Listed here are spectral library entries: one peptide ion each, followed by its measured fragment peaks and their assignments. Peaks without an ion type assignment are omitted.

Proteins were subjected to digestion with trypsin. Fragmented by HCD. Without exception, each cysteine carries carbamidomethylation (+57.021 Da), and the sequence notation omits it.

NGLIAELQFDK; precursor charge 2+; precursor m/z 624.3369
87.0559	65	a1
88.0400	90	D immonium
101.0714	86	Q immonium
120.0811	331	F immonium
129.1027	82	y1-H2O
130.0865	57	y1-NH3
144.0769	191	a2
147.1129	123	y1
157.1337	41	int IA-CO
172.0718	776	b2
185.1284	78	int IA
201.0872	92	int AE
242.1500	165	int LQ
257.1608	164	a3
262.1397	117	y2
267.1451	114	b3-H2O
268.1288	202	b3-NH3
276.1339	24	int QF
285.1559	999	b3
314.1708	166	int IAE
353.1816	48	int ELQ-H2O
371.1929	37	int ELQ
398.2404	30	b4
409.2081	291	y3
427.2538	40	int LIAE
442.2292	72	int AELQ
519.2552	54	y4-H2O
520.2404	101	y4-NH3
537.2653	130	y4
650.3508	193	y5
761.3878	26	y6-H2O
779.3945	166	y6
850.4307	553	y7
963.5142	380	y8
1133.6115	25	y10
Certainty: 99%